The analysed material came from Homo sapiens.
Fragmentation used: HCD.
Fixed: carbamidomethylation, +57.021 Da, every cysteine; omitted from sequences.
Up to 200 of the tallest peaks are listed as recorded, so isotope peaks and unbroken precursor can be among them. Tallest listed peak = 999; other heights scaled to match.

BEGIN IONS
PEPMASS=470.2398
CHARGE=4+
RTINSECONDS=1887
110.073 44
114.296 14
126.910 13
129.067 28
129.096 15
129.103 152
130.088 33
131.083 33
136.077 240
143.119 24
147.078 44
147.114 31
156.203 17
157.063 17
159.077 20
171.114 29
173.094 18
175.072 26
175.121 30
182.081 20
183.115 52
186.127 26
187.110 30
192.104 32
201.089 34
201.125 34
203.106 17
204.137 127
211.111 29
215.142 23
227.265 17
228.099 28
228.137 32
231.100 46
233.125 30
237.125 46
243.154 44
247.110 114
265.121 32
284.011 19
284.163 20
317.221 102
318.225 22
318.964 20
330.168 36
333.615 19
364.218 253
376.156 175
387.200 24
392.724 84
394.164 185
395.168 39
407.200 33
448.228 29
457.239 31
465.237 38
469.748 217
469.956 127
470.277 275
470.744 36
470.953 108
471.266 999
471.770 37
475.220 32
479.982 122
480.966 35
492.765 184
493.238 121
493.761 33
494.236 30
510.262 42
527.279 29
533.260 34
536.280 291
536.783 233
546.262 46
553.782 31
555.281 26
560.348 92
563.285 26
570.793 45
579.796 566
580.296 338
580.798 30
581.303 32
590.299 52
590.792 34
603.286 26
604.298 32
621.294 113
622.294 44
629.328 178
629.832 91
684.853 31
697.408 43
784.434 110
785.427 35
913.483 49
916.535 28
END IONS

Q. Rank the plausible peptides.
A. YTEVQVSSAESHKDLGK (confident, 99%)

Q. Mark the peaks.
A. 147.114 y1 +K, 204.137 y2 +G, 317.221 y3 +L, 560.348 y5 +KD, 697.408 y6 +H, 784.434 y7 +S, 392.724 y7^2, 913.483 y8 +E, 492.765 y9^2 +A, 536.280 y10^2 +S, 579.796 y11^2 +S, 629.328 y12^2 +V, 265.121 b2 +YT, 394.164 b3 +E, 493.238 b4 +V, 621.294 b5 +Q, 129.103 y1-H2O, 130.088 y1-NH3, 186.127 y2-H2O, 187.110 y2-NH3, 527.279 y10-H2O^2, 570.793 y11-H2O^2, 684.853 y13-NH3^2, 247.110 b2-H2O, 376.156 b3-H2O, 475.220 b4-H2O, 603.286 b5-H2O, 237.125 a2, 465.237 a4, 131.083 int. SA-CO, 143.119 int. LG-CO, 147.078 int. SS-CO, 157.063 int. SS-H2O, 159.077 int. SA, 171.114 int. LG, 173.094 int. AE-CO, 175.072 int. SS, 201.089 int. AE, 203.106 int. TE-CO, 228.137 int. VQ, 231.100 int. TE, 330.168 int. TEV, 110.073 Imm-H, 136.077 Imm-Y, 318.225 y3+i, 395.168 b3+i, 536.783 y10^2+i, 580.296 y11^2+i, 580.798 y11^2+2i, 581.303 y11^2+3i, 622.294 b5+i, 629.832 y12^2+i

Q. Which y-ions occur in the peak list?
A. y1, y2, y3, y5, y6, y7, y8, y9, y10, y11 and y12.